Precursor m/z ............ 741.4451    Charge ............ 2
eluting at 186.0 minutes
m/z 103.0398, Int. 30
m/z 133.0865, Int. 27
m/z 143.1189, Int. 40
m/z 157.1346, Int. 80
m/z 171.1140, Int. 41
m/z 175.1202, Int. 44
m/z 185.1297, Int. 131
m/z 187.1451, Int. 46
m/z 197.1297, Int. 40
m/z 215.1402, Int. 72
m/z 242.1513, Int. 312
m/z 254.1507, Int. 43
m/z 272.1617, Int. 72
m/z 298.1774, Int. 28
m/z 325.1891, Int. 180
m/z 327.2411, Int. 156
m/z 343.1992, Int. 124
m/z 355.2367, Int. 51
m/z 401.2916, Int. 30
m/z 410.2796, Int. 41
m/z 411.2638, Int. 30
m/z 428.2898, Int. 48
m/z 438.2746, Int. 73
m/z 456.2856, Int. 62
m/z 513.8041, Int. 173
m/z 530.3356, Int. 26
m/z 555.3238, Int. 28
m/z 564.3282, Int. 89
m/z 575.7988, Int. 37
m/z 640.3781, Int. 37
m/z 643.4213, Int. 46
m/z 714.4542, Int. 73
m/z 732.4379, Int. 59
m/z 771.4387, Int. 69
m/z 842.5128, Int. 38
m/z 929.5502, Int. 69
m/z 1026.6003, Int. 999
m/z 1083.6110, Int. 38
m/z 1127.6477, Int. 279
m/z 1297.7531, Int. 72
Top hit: IAGLTPSQALEIIR
Confidence in the match: 99%
Modifications: none | Molecular formula: C66H116N18O20 | Calculated monoisotopic mass: 1480.8613 Da | Precursor mass error: +9.7 ppm | Intensity explained: 88% | From protein: Guanidino acid hydrolase, mitochondrial (AGMAT, Q9BSE5) | Location: 293-306 | Species: Homo sapiens | Order not shown by the fragments: I1-A2
Peak identities: 175.1202 (y1) | 401.2916 (y3) | 530.3356 (y4) | 643.4213 (y5) | 714.4542 (y6) | 842.5128 (y7) | 929.5502 (y8) | 1026.6003 (y9) | 513.8041 (y9(2+)) | 1127.6477 (y10) | 564.3282 (y10(2+)) | 1297.7531 (y12) | 185.1297 (b2) | 242.1513 (b3) | 355.2367 (b4) | 456.2856 (b5) | 640.3781 (b7) | 555.3238 (y10-H2O(2+)) | 438.2746 (b5-H2O) | 157.1346 (a2) | 327.2411 (a4) | 428.2898 (a5) | 732.4379 (p-H2O(2+)) | 143.1189 (internal-GL-CO) | 171.1140 (internal-GL) | 187.1451 (internal-LT-CO) | 197.1297 (internal-LT-H2O) | 215.1402 (internal-LT) | 254.1507 (internal-GLT-H2O) | 272.1617 (internal-GLT) | 343.1992 (internal-AGLT)

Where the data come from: The specimen is from Homo sapiens. The technique used to fragment the peptides was HCD.